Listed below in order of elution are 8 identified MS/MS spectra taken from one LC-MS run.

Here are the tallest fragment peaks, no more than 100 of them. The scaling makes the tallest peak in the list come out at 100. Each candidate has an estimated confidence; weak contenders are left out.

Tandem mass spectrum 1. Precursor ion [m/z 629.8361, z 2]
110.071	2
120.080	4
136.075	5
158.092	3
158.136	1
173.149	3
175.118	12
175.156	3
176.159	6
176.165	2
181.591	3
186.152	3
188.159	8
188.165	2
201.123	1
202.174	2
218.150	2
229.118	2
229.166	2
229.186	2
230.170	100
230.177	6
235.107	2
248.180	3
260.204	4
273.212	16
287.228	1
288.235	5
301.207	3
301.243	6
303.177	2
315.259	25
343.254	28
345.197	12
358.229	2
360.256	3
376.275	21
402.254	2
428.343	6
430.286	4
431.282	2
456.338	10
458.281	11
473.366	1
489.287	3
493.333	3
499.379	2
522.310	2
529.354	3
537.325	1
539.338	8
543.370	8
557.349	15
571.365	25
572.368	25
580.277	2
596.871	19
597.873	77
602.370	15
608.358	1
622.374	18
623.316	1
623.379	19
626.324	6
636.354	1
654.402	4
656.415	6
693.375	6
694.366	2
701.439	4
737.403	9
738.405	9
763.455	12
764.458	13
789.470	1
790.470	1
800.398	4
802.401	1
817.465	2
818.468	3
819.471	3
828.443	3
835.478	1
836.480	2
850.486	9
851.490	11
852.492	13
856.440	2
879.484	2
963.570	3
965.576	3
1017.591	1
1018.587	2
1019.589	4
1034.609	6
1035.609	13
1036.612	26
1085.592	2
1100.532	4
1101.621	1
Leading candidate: (+229.16)-ATSFGYLDR
ID confidence: 90%
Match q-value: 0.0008
Peaks accounted for: y1 (175.118), y5 (623.316), b1 (301.207), b2 (402.254), b3 (489.287), b4 (636.354), b5 (693.375), b6 (856.440), y1-NH3 (158.092), a1 (273.212), a4 (608.358), a6 (828.443), immonium F (120.080), immonium Y (136.075), cleaved tag (230.170)

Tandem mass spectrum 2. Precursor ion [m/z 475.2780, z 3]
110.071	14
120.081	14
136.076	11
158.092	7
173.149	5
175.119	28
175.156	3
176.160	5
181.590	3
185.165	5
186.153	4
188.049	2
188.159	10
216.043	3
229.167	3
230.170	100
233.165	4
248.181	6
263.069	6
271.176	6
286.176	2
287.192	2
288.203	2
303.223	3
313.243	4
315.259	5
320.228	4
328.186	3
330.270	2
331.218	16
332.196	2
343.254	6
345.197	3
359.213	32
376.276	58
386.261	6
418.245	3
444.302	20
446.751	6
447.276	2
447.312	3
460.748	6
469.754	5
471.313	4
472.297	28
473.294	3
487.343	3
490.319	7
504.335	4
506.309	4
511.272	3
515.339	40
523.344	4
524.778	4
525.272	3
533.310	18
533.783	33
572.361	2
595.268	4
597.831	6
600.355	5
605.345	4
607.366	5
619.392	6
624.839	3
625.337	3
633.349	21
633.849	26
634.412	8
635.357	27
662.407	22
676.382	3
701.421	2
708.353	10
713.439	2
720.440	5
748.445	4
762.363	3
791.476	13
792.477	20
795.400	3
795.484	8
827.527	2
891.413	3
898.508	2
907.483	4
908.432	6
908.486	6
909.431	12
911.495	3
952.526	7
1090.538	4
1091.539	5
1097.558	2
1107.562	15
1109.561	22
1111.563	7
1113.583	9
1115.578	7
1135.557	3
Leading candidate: (+229.16)-ELYLADNK(+229.16)
ID confidence: 99%
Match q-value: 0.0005
Peaks accounted for: y1 (376.276), y2 (490.319), y3 (605.345), y4 (676.382), y6 (952.526), y7++ (533.310), b1 (359.213), b2 (472.297), b3 (635.357), b4 (748.445), y2-NH3 (473.294), a1 (331.218), a2 (444.302), a3 (607.366), immonium Y (136.076), cleaved tag (230.170)

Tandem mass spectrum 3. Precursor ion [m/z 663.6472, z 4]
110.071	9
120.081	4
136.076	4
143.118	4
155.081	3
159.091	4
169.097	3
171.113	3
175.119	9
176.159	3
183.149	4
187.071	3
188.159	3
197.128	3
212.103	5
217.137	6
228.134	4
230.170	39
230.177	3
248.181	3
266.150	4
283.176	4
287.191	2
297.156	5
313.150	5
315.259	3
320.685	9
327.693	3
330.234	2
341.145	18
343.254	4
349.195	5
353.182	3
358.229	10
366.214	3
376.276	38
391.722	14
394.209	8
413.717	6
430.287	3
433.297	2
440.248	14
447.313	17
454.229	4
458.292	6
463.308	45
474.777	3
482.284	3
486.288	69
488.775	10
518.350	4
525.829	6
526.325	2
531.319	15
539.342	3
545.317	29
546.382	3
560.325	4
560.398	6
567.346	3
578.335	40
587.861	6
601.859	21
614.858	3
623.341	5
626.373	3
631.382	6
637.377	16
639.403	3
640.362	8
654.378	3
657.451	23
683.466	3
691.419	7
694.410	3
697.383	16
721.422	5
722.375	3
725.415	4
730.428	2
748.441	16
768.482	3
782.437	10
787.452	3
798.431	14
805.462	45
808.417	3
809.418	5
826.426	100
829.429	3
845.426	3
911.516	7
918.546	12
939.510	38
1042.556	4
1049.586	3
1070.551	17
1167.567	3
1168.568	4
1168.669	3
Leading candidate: (+229.16)-SLHSAGPPLLAVSAAPPAQPLAK(+229.16)
ID confidence: 99%
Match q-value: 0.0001
Peaks accounted for: y1 (376.276), y2 (447.313), y3 (560.398), y4 (657.451), y8++ (525.829), b2 (430.287), b3 (567.346), b4 (654.378), b4++ (327.693), b5 (725.415), b6 (782.437), b6++ (391.722), b7++ (440.248), b8++ (488.775), b9++ (545.317), b10++ (601.859), b11++ (637.377), b13++ (730.428), y5-NH3 (768.482), y11-H2O++ (631.382), b13-H2O++ (721.422), int. APP (266.150), int. PAQ (297.156), int. SAGP (313.150), int. PPAQ (394.209), immonium H (110.071), cleaved tag (230.170)

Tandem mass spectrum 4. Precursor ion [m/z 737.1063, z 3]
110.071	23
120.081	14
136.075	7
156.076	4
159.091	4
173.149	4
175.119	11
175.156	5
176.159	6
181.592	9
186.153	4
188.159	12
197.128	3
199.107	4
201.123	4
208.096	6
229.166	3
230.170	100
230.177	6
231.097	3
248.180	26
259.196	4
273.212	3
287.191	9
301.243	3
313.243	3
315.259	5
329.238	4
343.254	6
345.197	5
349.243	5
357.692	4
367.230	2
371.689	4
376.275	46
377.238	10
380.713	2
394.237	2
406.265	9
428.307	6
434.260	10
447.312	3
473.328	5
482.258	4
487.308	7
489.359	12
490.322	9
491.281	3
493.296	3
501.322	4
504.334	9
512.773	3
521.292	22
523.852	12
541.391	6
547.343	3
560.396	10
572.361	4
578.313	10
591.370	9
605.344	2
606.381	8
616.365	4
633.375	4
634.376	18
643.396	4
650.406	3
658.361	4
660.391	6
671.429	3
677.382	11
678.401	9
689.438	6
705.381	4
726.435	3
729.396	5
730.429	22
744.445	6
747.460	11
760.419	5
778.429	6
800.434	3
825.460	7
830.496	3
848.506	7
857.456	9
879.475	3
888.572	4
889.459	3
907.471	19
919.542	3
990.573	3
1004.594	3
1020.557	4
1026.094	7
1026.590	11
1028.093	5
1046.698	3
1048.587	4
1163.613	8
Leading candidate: (+229.16)-GFSLLTAEDK(+229.16)EALK(+229.16)
ID confidence: 99%
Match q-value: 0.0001
Protein's organism: Sus scrofa
Peaks accounted for: y1 (376.275), y2 (489.359), y3 (560.396), y4 (689.438), y5 (1046.698), y5++ (523.852), b1 (287.191), b2 (434.260), b3 (521.292), b4 (634.376), b5 (747.460), b6 (848.506), b7 (919.542), b8 (1048.587), b9 (1163.613), b11++ (825.460), y4-H2O (671.429), y6-H2O++ (572.361), b4-H2O (616.365), b6-H2O (830.496), a1 (259.196), a2 (406.265), a3 (493.296), a4 (606.381), immonium F (120.081), cleaved tag (230.170)

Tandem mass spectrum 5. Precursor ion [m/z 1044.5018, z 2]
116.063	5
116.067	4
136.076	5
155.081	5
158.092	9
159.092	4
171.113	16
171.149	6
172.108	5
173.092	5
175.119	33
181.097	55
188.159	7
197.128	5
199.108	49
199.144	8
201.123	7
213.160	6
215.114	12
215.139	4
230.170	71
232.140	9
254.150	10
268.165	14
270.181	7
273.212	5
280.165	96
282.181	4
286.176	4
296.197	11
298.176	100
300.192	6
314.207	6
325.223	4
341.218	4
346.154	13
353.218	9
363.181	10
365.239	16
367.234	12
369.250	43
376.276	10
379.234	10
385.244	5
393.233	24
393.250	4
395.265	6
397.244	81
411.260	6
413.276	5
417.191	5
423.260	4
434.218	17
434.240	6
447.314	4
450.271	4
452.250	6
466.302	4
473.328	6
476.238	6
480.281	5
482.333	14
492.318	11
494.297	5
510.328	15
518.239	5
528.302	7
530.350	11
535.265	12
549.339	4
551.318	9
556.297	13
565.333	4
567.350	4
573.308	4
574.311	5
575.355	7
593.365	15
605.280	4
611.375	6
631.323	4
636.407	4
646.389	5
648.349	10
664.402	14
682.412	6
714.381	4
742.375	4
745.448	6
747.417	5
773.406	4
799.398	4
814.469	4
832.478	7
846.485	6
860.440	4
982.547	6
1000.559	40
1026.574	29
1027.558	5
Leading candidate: (+229.16)-YYWGGSYSWDM(+15.99)AK(+229.16)
ID confidence: 90%
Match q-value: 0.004
Peaks accounted for: y1 (376.276), y2 (447.314), b1 (393.233), b2 (556.297), b3 (742.375), b4 (799.398), y3-CH4SO (530.350), a1 (365.239), a2 (528.302), a3 (714.381), immonium Y (136.076), immonium W (159.092), cleaved tag (230.170)

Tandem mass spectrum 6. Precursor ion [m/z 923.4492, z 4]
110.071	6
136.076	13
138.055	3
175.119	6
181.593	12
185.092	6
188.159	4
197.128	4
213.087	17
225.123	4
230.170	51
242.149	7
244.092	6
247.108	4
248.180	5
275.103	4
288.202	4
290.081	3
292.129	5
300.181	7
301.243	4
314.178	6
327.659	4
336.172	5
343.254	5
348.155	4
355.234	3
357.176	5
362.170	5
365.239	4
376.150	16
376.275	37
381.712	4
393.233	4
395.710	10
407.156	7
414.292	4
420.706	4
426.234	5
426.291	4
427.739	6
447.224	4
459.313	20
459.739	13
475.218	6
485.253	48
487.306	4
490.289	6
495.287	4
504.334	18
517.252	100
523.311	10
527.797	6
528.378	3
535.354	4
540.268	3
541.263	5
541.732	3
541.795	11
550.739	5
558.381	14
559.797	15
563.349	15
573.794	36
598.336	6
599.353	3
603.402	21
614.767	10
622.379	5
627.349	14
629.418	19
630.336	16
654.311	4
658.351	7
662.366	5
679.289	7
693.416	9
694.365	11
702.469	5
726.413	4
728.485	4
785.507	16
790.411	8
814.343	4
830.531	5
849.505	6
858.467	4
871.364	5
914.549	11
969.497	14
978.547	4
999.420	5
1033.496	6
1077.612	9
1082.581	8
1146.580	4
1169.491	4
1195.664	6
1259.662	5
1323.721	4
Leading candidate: (+229.16)-YM(+15.99)NC(+57.02)GQTC(+57.02)IAPDYVLC(+57.02)EPSLQDQVVQK(+229.16)
ID confidence: 90%
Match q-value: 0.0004
Peaks accounted for: y1 (376.275), y2 (504.334), y3 (603.402), y4 (702.469), y5 (830.531), b1 (393.233), b2 (540.268), b3 (654.311), b4 (814.343), b5 (871.364), b6 (999.420), y2-NH3 (487.306), a1 (365.239), immonium Y (136.076), cleaved tag (230.170)

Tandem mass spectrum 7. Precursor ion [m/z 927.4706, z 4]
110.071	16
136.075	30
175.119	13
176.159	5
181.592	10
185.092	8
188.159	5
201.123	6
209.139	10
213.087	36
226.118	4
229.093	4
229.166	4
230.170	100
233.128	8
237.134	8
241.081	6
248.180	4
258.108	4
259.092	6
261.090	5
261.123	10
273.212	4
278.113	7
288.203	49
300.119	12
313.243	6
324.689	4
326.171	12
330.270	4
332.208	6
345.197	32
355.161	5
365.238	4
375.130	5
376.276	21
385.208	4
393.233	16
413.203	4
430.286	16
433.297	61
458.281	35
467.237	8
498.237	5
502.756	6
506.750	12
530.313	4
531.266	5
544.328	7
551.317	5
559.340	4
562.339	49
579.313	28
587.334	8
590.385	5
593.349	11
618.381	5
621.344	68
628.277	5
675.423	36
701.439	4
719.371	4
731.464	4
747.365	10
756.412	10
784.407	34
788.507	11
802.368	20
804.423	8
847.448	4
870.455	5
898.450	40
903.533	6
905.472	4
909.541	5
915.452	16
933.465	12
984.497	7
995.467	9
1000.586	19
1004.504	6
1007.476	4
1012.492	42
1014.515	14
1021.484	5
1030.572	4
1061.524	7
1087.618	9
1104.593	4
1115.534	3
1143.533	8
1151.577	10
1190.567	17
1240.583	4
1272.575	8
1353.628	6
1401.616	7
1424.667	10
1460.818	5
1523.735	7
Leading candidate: (+229.16)-DIYYNNMEEVC(+57.02)GGDK(+229.16)PYLSPDILEGK(+229.16)
ID confidence: 99%
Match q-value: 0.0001
Protein's organism: Sus scrofa
Peaks accounted for: y1 (376.276), y2 (433.297), y3 (562.339), y4 (675.423), y5 (788.507), y6 (903.533), y7 (1000.586), y8 (1087.618), y11 (1460.818), y12++ (909.541), b1 (345.197), b2 (458.281), b3 (621.344), b4 (784.407), b5 (898.450), b6 (1012.492), b7 (1143.533), b8 (1272.575), b9 (1401.616), y3-H2O (544.328), b6-NH3 (995.467), a2 (430.286), a3 (593.349), a4 (756.412), a5 (870.455), a6 (984.497), a7 (1115.534), int. SP (185.092), int. LS (201.123), int. PD (213.087), int. NN (229.093), int. PY-CO (233.128), int. EE-H2O (241.081), int. EE (259.092), int. ME (261.090), int. PY (261.123), int. YN (278.113), int. SPD (300.119), int. PDI (326.171), int. NME (375.130), int. LSPD (413.203), int. GDK(+229.16) (530.313), int. GGDK(+229.16) (587.334), int. K(+229.16)PY (618.381), int. K(+229.16)PYL (731.464), immonium Y (136.075), cleaved tag (230.170)

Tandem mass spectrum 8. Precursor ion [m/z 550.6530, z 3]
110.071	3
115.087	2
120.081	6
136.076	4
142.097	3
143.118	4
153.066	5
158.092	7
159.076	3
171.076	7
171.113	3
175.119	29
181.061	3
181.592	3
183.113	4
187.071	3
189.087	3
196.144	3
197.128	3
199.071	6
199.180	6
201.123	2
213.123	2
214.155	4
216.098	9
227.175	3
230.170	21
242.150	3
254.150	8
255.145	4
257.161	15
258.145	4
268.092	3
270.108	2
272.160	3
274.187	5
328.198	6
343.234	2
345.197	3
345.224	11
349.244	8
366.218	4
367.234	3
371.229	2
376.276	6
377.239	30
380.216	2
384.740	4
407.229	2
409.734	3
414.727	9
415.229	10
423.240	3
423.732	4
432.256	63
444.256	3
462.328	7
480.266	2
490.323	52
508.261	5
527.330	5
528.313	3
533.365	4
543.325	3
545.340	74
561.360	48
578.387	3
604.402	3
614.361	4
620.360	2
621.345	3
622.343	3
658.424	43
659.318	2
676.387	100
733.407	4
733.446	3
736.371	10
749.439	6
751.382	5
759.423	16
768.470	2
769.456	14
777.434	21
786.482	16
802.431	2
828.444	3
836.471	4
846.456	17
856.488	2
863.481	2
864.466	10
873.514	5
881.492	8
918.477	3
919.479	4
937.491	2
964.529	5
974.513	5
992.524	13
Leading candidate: (+229.16)-FLADTSQLISAVR
ID confidence: 99%
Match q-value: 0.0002
Peaks accounted for: y1 (175.119), y2 (274.187), y3 (345.224), y4 (432.256), y5 (545.340), y6 (658.424), y7 (786.482), y8 (873.514), b1 (377.239), b2 (490.323), b3 (561.360), b4 (676.387), b5 (777.434), b6 (864.466), b7 (992.524), y1-NH3 (158.092), y2-NH3 (257.161), y3-NH3 (328.198), y4-NH3 (415.229), y5-H2O (527.330), y5-NH3 (528.313), y7-H2O (768.470), y7-NH3 (769.456), y7-H2O++ (384.740), y8-NH3 (856.488), b5-H2O (759.423), b6-H2O (846.456), b7-H2O (974.513), a1 (349.244), a2 (462.328), a3 (533.365), a5 (749.439), a6 (836.471), a7 (964.529), int. AV-CO (143.118), int. SA (159.076), int. TS-H2O (171.076), int. AV (171.113), int. IS-H2O (183.113), int. AD (187.071), int. TS (189.087), int. LI-CO (199.180), int. IS (201.123), int. QL-CO (214.155), int. SQ (216.098), int. LI (227.175), int. QL (242.150), int. ISA-H2O (254.150), int. SAV (258.145), int. ISA (272.160), int. ISAV (371.229), immonium F (120.081), cleaved tag (230.170)

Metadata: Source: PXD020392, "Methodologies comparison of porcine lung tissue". Organism(s): Sus scrofa domesticus. The study compares lung proteomes of control pigs and pigs that breathed hydrogen sulfide, using this as a test case for MS2, SPS-MS3 and real-time-search MS3 acquisition of TMT-labelled peptides. All conditions are pooled in one TMT 11-plex, so each run holds a mix of control and H2S samples and differs only in acquisition method. Conditions of this sample: material: lung tissue; tmt mix: control and hydrogen sulfide inhalation lung samples; fraction: fraction 4. Protein cleavage by trypsin. Acquired on Orbitrap Fusion Lumos with HCD.